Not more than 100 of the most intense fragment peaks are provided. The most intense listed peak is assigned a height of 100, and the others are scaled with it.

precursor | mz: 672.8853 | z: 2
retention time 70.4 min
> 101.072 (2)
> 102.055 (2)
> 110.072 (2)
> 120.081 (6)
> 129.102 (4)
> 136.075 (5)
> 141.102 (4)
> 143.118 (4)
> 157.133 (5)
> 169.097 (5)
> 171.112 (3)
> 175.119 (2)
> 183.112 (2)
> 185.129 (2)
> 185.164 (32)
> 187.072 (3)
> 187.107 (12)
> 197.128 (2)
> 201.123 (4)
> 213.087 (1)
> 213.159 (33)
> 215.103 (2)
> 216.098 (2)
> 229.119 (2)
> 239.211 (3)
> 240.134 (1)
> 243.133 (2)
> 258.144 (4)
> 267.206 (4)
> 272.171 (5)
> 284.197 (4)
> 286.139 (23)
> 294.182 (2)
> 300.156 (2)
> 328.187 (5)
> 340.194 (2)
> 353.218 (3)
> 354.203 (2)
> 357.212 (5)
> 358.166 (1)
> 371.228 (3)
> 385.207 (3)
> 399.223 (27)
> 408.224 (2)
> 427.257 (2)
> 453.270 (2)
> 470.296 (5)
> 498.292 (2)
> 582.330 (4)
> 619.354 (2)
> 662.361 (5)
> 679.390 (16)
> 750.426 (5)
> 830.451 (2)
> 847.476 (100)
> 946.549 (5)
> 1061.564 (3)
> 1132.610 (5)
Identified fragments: 102.06 -> Imm-E, 136.08 -> Imm-Y, 175.12 -> y1, 185.16 -> a2, 187.11 -> int. VD-CO, 197.13 -> int. PV, 213.16 -> b2, 215.10 -> int. VD, 1132.61 -> y9
Assignment: VLREPVYVDVR, highly likely, 90%
PTMs: none
Cleavages seen: 2 of 10
Protein: Zona pellucida sperm-binding protein 4 (zp2.2, Q98SS0)
Position in protein: 287-297

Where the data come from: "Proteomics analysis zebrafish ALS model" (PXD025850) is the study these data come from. Sampled organism(s): Danio rerio. Proteomics of 6 day old zebrafish larvae comparing a stable C9orf72 knockdown line (C9-miR, synthetic miRNA) with wild-type siblings. The study asks how reduced C9orf72 function alters the larval proteome in an ALS/FTD model. Experimental condition: material: whole larvae; time: 6 days post fertilization. Peptides were generated by digestion with trypsin. Instrument | Q Exactive.